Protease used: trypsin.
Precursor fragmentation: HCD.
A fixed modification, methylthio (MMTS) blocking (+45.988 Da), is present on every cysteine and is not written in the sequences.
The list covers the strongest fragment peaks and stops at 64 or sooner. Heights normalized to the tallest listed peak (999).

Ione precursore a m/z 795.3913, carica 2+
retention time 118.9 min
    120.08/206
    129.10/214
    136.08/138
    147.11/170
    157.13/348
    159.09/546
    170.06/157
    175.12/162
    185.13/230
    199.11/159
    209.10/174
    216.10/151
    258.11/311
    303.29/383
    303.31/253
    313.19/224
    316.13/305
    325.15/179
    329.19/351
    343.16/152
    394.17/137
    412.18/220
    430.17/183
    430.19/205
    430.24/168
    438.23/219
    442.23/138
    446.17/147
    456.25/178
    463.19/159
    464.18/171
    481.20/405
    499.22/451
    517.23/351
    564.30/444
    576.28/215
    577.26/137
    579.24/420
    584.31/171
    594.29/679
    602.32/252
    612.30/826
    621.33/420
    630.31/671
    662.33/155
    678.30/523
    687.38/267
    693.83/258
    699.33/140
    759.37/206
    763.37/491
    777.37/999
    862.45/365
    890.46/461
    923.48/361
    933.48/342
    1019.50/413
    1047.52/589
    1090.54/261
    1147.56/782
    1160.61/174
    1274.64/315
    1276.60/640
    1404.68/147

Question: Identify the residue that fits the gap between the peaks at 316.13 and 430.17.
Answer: A difference of 114.04 is observed; it matches asparagine (N), residue mass 114.04.

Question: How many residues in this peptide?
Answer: 13 residues.

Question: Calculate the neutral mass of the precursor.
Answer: That works out to 1588.768 Da: (m/z − 1.00728) × 2.

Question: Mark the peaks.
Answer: y9 = 1047.52; imm W = 159.09; y6 = 763.37; y7 = 862.45; y8 = 933.48; y11 = 1274.64; b2 = 316.13; y1-H2O = 129.10; b3 = 430.17; y10 = 1160.61; y1 = 147.11; y5 = 662.33

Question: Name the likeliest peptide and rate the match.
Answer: WENLNAVTSNWQK
P(correct): 99%
Probably co-isolated: ALQEGAEIVVCTPGR/2 at m/z 794.89, with y1 = 175.12; b2 = 185.13; b3 = 313.19; y3 = 329.19; y4 = 430.24; b4 = 442.23; y5 = 579.24; y6 = 678.30; b7 = 699.33; y7 = 777.37; y8 = 890.46; y9 = 1019.50; y10 = 1090.54; y11 = 1147.56; y12 = 1276.60